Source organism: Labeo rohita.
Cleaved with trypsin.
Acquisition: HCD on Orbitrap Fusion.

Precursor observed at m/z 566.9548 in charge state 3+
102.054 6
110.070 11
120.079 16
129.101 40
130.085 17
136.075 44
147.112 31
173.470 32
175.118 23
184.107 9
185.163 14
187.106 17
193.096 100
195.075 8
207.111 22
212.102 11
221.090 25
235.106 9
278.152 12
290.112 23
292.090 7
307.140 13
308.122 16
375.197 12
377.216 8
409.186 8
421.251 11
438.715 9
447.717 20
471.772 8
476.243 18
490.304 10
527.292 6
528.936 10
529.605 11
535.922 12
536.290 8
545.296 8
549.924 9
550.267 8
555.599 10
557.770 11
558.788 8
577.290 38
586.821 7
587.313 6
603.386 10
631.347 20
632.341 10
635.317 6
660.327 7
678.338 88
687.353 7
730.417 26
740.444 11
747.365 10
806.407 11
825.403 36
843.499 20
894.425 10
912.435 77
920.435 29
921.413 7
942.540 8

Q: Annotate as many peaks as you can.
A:
mz,ion
147.112,y1
278.152,y2
377.216,y3
490.304,y4
603.386,y5
740.444,y6
421.251,y7(2+)
942.540,y8
471.772,y8(2+)
536.290,y9(2+)
586.821,y10(2+)
687.353,y12(2+)
528.936,y14(3+)
212.102,b2
129.101,y1-H2O
130.085,y1-NH3
527.292,y9-H2O(2+)
635.317,y11-NH3(2+)
678.338,y12-H2O(2+)
195.075,b2-NH3
184.107,a2
102.054,E immonium
110.070,H immonium

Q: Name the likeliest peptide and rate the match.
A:
#1 NPNSNTETTHLLVMK 99%
Likely interfering peptide: GYSFTTTAER (2+), giving y1 175.118, b2 221.090, b3 308.122, y3 375.197, y4 476.243, y5 577.290, y7 825.403, y8 912.435